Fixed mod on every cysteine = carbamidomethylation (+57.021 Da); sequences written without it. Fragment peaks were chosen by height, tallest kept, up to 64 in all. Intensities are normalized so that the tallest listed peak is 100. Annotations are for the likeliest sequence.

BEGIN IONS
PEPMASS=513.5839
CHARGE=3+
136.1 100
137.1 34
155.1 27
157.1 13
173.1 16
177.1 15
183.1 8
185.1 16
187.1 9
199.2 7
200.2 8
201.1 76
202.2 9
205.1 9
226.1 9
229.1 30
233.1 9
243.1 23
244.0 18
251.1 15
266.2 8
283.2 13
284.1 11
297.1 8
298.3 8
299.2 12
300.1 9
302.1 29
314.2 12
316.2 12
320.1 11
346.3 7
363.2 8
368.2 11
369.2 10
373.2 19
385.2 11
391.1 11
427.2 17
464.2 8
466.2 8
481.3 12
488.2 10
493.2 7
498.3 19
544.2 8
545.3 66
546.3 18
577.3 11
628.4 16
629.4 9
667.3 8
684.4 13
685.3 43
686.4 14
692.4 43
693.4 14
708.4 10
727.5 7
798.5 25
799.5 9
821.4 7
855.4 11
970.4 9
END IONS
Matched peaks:
155.1,y1
302.1,y2
373.2,y3
187.1,y3^2+
488.2,y4
545.3,y5
692.4,y6
855.4,y7
970.4,y8
185.1,b2
299.2,b3
427.2,b4
498.3,b5
684.4,b7
481.3,b5-NH3
157.1,a2
136.1,imm. Y
546.3,y5 13C
693.4,y6 13C
Candidates:
#1 LANQAADYFGDAFK[+8.0142] (0.99)
Modifications: a heavy SILAC label on K14
Error: +0.4 ppm
Matched intensity: 42%
Backbone bonds with an ion: 12 of 13
From protein: Programmed cell death 6-interacting protein (PDCD6IP, Q8WUM4)
Protein positions: 216-229
Protein's organism: Homo sapiens
Precursor neutral mass: 1537.730 Da
Order not shown by the fragments: L1-A2

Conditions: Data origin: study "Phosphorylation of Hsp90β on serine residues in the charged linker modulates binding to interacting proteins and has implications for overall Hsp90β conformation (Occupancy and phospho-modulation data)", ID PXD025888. This one is from Homo sapiens. Instrument = Orbitrap Fusion. Fragment m/z values are accurate only to about 0.5.